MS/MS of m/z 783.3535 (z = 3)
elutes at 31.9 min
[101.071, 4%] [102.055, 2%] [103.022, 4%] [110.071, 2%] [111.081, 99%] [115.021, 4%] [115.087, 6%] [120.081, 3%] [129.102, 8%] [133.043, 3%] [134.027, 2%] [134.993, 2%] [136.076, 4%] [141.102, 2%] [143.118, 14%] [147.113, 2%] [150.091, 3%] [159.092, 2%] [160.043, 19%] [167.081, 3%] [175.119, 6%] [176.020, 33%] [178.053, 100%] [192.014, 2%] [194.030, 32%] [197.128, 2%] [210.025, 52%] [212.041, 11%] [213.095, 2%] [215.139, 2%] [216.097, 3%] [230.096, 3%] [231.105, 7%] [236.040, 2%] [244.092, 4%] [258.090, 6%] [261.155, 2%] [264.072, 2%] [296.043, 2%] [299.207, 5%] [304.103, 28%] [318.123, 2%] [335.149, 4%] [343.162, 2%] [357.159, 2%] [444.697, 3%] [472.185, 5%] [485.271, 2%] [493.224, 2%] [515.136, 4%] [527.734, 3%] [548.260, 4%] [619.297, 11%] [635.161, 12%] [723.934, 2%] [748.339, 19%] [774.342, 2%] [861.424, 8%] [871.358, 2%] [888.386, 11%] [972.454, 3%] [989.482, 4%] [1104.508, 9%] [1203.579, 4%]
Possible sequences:
- [Carbamidomethyl]-LKADC[Carbamidomethyl]ENPC[Carbamidomethyl]VDQIEANVC[Carbamidomethyl]R (likely, 65%)
- LK[Carbamidomethyl]ADC[Carbamidomethyl]ENPC[Carbamidomethyl]VDQIEANVC[Carbamidomethyl]R (long shot, 10%)
- something else (long shot, 25%)
Ions assigned for the leading candidate:
748.339,y6
143.118,a1
619.297,y5
888.386,b7
1104.508,y9
861.424,y7
175.119,y1
299.207,b2
548.260,y4
989.482,y8
335.149,y2
1203.579,y10
101.071,imm. Q
972.454,y8-NH3
444.697,b7^2+
133.043,imm. C(cam)
318.123,y2-NH3
141.102,b2-H2O^2+
871.358,b7-NH3
493.224,b8^2+
774.342,b6
485.271,b4
102.055,imm. E

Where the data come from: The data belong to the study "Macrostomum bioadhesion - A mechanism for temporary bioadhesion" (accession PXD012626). The sample under study is from Macrostomum lignano. The sample: strain: DV1; material: adhesive footprints. Cleavage enzyme: trypsin. Instrument = Q Exactive; fragmentation = HCD.